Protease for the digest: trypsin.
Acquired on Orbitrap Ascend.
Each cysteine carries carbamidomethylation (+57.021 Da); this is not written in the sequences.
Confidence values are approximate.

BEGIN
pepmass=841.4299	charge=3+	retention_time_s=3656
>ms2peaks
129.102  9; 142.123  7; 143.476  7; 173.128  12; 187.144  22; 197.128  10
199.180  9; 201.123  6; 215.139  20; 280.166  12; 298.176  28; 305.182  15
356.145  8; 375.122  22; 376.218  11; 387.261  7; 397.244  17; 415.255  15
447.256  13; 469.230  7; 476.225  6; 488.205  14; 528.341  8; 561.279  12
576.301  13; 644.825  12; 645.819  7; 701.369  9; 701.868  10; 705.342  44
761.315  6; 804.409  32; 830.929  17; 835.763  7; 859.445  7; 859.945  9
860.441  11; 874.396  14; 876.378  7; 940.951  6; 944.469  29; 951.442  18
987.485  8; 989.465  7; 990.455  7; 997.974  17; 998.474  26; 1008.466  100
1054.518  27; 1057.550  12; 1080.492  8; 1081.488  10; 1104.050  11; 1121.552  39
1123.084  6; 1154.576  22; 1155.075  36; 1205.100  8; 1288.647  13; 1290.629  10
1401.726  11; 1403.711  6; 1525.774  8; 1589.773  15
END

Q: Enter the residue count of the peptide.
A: 23 residues in total.

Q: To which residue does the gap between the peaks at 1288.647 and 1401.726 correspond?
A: That is a gap of 113.079, so it matches leucine or isoleucine (L/I) (residue mass 113.084).

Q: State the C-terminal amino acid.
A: K (lysine).

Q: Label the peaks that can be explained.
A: y3 +GTK at 305.182; y4 +A at 376.218; y5 +A at 447.256; y6 +E at 576.301; y7 +E at 705.342; y8 +V at 804.409; y9 +M(ox) at 951.442; y9 2+ at 476.225; y10 +G at 1008.466; y11 +L at 1121.552; y11 2+ at 561.279; y15 at 1589.773; y16 2+ +K at 859.445; y17 2+ +M(diox) at 940.951; y18 2+ +N at 997.974; y19 2+ +L at 1054.518; y20 2+ +V at 1104.050; y21 2+ +T at 1154.576; y22 2+ +T at 1205.100; b2 +IT at 215.139; b4 +TV at 415.255; b5 +L at 528.341; b11 at 1288.647; b11 2+ at 644.825; b12 +I at 1401.726; b12 2+ at 701.369; b15 2+ +LGM(ox) at 859.945; y1-H2O at 129.102; y10-CH4SO at 944.469; y10-H2O at 990.455; y11-CH4SO at 1057.550; y15-CH4SO at 1525.774; y18-NH3 2+ at 989.465; b2-H2O at 197.128; b3-H2O at 298.176; b4-H2O at 397.244; a2 at 187.144; a4 at 387.261; int TV-CO at 173.128; int TV at 201.123; int PEE at 356.145; int PEEI at 469.230; b12 2+ iso1 at 701.868; b15 2+ iso1 at 860.441; y18 2+ iso1 at 998.474; y21 2+ iso1 at 1155.075

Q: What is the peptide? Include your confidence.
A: ITTVLNM(diox)KPEEILGM(ox)VEEAAGTK
Probability correct: 90%